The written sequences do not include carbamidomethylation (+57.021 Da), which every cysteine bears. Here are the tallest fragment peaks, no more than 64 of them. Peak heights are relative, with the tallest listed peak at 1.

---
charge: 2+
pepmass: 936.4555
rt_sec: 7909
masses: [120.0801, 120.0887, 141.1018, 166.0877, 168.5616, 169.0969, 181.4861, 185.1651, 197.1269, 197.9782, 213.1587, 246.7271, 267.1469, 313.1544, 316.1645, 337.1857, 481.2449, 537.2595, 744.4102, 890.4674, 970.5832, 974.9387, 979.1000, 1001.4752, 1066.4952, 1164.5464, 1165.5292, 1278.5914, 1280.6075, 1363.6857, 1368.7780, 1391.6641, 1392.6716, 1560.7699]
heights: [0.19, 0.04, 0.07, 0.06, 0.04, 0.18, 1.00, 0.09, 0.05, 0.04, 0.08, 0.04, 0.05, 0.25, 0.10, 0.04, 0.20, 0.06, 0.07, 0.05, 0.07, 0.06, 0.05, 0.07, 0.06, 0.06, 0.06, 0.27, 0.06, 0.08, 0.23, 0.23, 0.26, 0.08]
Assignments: 120.0801: imm(F); 166.0877: y1; 197.1269: b2-H2O; 313.1544: y2; 316.1645: internal-PAF; 481.2449: y4; 1001.4752: b8; 1164.5464: b9; 1278.5914: b10; 1391.6641: b11; 1392.6716: b11 isotope
What it could be: {"LTELMFEHYNIPAFF": "90%"}
Modifications: none
Calculated mass: 1870.8964 Da
Precursor mass error: +0.0 ppm
Explained intensity: 40%
Protein: Actin-like protein 6A (ACTL6A, O96019)
Species: Homo sapiens
Measured neutral mass: 1870.896 Da
Specificity: one end was not made by the enzyme
Stretches of unproven order: L1-H8, P12-A13

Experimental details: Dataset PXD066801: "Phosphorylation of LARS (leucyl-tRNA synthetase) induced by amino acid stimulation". Derived from Homo sapiens. The study asks which post-translational modifications leucyl-tRNA synthetase (LARS) acquires when cells are stimulated with amino acids, linked to its lysosomal, mTORC1-activating role. FLAG-tagged LARS expressed in HEK293T cells was affinity-purified after 24 h amino acid starvation or after 1 h amino acid restimulation, and the LARS gel band was analysed for phosphorylation. Recorded for this sample: strain: HEK293T; material: cells; genotype: overexpression of FLAG-tagged LARS; extract: anti-FLAG affinity purification, in-gel digest of LARS band. The enzyme used for digestion was trypsin. Instrument: Orbitrap Eclipse.